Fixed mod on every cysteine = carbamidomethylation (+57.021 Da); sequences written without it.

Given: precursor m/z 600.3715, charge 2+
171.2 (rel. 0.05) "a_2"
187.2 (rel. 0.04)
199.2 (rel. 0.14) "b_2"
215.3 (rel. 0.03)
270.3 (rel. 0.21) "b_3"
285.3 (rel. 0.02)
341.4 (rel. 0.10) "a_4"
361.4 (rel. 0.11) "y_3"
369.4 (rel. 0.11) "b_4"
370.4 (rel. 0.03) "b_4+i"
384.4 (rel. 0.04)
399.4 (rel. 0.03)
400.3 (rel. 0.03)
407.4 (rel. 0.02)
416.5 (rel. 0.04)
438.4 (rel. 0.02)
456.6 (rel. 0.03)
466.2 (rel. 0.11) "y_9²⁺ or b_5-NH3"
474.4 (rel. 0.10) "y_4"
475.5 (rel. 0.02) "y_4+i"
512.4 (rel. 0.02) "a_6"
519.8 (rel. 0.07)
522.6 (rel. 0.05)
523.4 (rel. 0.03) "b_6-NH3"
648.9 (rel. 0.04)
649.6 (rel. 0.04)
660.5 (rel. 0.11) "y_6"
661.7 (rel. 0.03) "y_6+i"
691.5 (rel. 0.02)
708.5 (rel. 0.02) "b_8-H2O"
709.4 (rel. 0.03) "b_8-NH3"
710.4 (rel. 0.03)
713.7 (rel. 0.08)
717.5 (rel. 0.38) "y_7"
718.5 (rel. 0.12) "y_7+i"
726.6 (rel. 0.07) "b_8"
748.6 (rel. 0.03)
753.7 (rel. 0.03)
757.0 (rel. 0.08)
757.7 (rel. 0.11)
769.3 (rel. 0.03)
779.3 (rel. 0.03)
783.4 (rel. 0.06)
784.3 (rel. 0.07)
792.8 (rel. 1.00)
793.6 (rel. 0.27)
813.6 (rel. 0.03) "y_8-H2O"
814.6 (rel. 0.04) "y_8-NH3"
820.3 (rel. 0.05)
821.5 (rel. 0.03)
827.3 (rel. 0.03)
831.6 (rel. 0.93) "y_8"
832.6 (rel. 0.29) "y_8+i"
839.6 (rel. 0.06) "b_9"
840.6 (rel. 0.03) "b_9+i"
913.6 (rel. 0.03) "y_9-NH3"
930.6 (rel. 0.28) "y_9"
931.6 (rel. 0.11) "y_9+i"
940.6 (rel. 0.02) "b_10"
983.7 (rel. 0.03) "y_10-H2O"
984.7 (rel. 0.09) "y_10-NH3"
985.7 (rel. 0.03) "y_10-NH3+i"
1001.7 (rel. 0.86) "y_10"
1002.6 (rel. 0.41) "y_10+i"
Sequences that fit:
  VVAVNGSVLTIK (high, 99%)
Modified residues: none
Monoisotopic mass: 1198.7285 Da
Precursor mass error: -0.1 ppm
Intensity explained: 67%
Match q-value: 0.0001

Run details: Sample conditions: organism: Bdellovibrio bacteriovorus; material: cells; extract: sucrose gradient top fraction (soluble cytosolic proteins); method: LTQ Orbitrap Velos, CID, 120 min stepped gradient. The protease here was trypsin. Note that fragmentation was by CID. Fragments were measured at unit resolution, so match them within 0.5 m/z.